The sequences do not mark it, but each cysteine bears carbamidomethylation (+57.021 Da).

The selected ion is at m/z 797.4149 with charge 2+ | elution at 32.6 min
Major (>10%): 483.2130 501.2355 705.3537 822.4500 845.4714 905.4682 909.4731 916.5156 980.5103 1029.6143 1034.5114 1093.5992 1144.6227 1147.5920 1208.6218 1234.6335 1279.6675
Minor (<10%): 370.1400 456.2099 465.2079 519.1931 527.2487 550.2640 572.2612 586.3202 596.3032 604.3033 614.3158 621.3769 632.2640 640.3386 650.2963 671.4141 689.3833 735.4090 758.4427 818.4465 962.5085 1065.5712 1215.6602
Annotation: 735.41 y_6, 822.45 y_7, 909.47 y_8, 980.51 y_9, 1093.60 y_10, 1208.62 y_11, 1279.67 y_12, 640.34 y_12++, 501.24 b_6, 614.32 b_7, 671.41 y_6-CH4SO, 758.44 y_7-CH4SO, 845.47 y_8-CH4SO, 916.52 y_9-CH4SO, 962.51 y_9-H2O, 1144.62 y_11-CH4SO, 1215.66 y_12-CH4SO, 596.30 b_7-H2O, 586.32 a_7
Suggested sequence: LGGSADLASSNM(+15.99)TLLK
Confidence: 0.90
Modifications: oxidation on M12
Theoretical neutral mass: 1592.8080 Da
Error: +4.6 ppm
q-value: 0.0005
Observed mass: 1592.815 Da
Peptide ends: one end was not made by the enzyme
Order taken from the database: L1-S4, N11-K16

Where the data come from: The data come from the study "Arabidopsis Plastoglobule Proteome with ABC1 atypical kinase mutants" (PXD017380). Biological source: Arabidopsis thaliana. Enzyme used for proteolysis: trypsin. Mass spectrometer: Q Exactive.